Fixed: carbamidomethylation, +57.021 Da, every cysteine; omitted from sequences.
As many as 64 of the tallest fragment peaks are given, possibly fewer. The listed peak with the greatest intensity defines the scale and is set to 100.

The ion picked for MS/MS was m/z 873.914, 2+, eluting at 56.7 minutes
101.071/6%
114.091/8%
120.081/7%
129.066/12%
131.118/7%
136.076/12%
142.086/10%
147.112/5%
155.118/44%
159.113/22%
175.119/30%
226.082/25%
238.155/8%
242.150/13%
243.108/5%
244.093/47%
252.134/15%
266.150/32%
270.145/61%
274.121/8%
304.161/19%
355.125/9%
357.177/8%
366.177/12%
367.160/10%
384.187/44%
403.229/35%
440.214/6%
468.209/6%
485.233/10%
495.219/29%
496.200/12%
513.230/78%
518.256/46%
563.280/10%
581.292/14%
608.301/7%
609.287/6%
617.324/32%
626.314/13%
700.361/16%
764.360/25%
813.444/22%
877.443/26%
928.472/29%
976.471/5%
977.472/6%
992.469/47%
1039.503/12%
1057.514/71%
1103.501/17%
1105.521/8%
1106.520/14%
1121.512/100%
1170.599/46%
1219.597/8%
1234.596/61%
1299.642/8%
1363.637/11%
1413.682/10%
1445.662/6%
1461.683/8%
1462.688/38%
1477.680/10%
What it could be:
  (fo)-LQNEIEDLM(ox)VDVER - more likely than not, 70%
  another sequence or form - less likely, 30%
Observed mass: 1745.813 Da
Ions assigned: 1121.512 is y(9); 513.230 is b(4); 1057.514 is y(9)-64; 1234.596 is y(10); 270.145 is b(2); 244.093 is NE internal; 992.469 is y(8); 1170.599 is y(10)-64; 518.256 is y(4); 384.187 is b(3); 403.229 is y(3); 617.324 is y(5); 175.119 is y(1); 495.219 is b(4)-18; 928.472 is y(8)-64; 877.443 is y(7); 226.082 is NE-18 internal; 764.360 is y(6); 813.444 is y(7)-64; 304.161 is y(2); 1103.501 is y(9)-18; 700.361 is y(6)-64; 252.134 is b(2)-18; 626.314 is b(5); 242.150 is a(2); 366.177 is b(3)-18; 496.200 is b(4)-17; 1363.637 is y(11); 1413.682 is y(12)-64; 485.233 is a(4); 142.086 is b(1); 1477.680 is y(12); 367.160 is b(3)-17; 1299.642 is y(11)-64; 114.091 is a(1); 357.177 is NEI internal; 608.301 is b(5)-18; 101.071 is imm(Q); 609.287 is b(5)-17; 243.108 is QN internal

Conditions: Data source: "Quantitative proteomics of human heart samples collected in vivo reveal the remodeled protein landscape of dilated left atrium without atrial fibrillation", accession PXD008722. Species sampled: Homo sapiens. Enzyme used for proteolysis: trypsin. Instrument: Q Exactive; fragmentation: HCD.